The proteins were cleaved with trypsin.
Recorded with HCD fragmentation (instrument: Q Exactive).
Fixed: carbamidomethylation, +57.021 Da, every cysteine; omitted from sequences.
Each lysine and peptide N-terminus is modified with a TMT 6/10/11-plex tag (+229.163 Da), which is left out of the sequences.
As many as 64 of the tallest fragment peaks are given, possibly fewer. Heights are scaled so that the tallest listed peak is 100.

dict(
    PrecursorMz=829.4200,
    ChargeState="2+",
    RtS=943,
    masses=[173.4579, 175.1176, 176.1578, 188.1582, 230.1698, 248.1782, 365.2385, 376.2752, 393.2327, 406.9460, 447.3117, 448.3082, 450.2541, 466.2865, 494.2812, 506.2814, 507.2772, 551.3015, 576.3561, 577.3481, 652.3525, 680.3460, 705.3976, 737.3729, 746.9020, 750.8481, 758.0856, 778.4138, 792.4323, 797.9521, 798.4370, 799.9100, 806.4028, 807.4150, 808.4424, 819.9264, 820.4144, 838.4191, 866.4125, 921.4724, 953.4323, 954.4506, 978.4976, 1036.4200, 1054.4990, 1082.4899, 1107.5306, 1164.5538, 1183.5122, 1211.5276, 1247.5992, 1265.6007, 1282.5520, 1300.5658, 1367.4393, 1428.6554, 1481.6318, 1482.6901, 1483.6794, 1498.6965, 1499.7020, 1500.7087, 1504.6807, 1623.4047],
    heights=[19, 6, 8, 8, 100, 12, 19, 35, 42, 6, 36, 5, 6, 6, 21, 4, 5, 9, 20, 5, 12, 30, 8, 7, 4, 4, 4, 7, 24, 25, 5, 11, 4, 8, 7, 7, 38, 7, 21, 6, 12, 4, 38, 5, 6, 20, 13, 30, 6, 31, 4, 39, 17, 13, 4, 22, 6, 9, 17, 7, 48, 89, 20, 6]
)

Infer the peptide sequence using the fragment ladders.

Converting the precursor at m/z 829.4200 (2+) to neutral mass gives 1656.825 Da.

y ladder (C-terminus first), start = water + proton (19.018):
y1 376.2752: +357.2574 = K(+229.16)
y2 447.3117: +71.0365 = A
y3 576.3561: +129.0444 = E
y4 705.3976: +129.0415 = E
y5 792.4323: +87.0347 = S
y6 921.4724: +129.0401 = E
y7 978.4976: +57.0252 = G
y8 1107.5306: +129.0330 = E
y9 1164.5538: +57.0232 = G
y10 1265.6007: +101.0469 = T
Remainder from the last y ion to MH+: 392.23 = Y with the terminal +229.16

Series: b; read from: N-terminus; start: a proton (1.007):
b1 393.2327: +392.2254 = Y with the terminal +229.16
b2 494.2812: +101.0485 = T
b3 551.3015: +57.0203 = G
b4 680.3460: +129.0445 = E
b5 737.3729: +57.0269 = G
b6 866.4125: +129.0396 = E
b7 953.4323: +87.0198 = S
b8 1082.4899: +129.0576 = E
b9 1211.5276: +129.0377 = E
b10 1282.5520: +71.0244 = A
What is left from the last b ion to MH+ less water: 357.27 = K(+229.16)

Answer: the peptide is YTGEGESEEAK, with calculated mass 1656.825 Da.

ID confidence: very high
Identified fragments: 230.17 whole tag, 365.24 a_1+, 376.28 y_1+, 393.23 b_1+, 447.31 y_2+, 466.29 a_2+, 494.28 b_2+, 551.30 b_3+, 576.36 y_3+, 652.35 a_4+, 680.35 b_4+, 705.40 y_4+, 737.37 b_5+, 792.43 y_5+, 820.41 prec-H2O++, 838.42 a_6+, 866.41 b_6+, 921.47 y_6+, 953.43 b_7+, 978.50 y_7+, 1082.49 b_8+, 1107.53 y_8+, 1164.55 y_9+, 1211.53 b_9+, 1247.60 y_10-H2O+, 1265.60 y_10+, 1282.55 b_10+